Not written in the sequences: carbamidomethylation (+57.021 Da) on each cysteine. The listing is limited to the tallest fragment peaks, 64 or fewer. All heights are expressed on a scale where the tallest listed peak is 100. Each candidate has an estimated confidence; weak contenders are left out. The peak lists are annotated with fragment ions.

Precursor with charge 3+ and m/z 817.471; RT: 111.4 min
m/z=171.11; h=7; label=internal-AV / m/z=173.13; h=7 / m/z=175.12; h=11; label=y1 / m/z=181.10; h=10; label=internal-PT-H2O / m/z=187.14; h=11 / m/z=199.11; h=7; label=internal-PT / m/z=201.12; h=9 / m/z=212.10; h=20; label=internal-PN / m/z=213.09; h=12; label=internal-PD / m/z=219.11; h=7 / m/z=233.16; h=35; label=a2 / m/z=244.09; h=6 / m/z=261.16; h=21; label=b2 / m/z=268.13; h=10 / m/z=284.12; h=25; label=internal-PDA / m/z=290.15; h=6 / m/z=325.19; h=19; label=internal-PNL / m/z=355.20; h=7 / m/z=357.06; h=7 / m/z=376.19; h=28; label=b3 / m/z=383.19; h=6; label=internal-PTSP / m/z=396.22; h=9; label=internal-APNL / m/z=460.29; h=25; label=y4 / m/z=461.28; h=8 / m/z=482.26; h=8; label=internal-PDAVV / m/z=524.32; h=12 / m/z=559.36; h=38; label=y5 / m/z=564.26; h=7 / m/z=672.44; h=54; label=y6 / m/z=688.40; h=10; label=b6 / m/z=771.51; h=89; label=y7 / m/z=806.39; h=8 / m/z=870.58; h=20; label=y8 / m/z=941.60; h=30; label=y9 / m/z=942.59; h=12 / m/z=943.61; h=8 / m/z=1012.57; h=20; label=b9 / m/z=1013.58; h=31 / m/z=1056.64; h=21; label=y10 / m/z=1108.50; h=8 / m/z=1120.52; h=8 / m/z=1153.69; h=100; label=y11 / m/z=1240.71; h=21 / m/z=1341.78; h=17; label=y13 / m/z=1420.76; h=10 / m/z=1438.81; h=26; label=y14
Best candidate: FLDIKAPNLPTSPDAVVIVATIR, 99%
Explained intensity: 77%
Backbone bonds with an ion: 14 of 22
Protein's organism: Streptococcus mutans

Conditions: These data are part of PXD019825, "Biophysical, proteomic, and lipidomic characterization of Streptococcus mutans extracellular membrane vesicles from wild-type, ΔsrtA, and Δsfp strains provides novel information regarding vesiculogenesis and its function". Source organism: Streptococcus mutans serotype C. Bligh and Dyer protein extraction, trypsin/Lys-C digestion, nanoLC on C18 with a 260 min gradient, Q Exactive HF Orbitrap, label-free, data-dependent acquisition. Sample conditions: material: cytoplasmic membrane; medium: Terleckyj defined medium; genotype: srtA deletion. Enzyme used for proteolysis: trypsin. Instrument for these spectra: Q Exactive HF.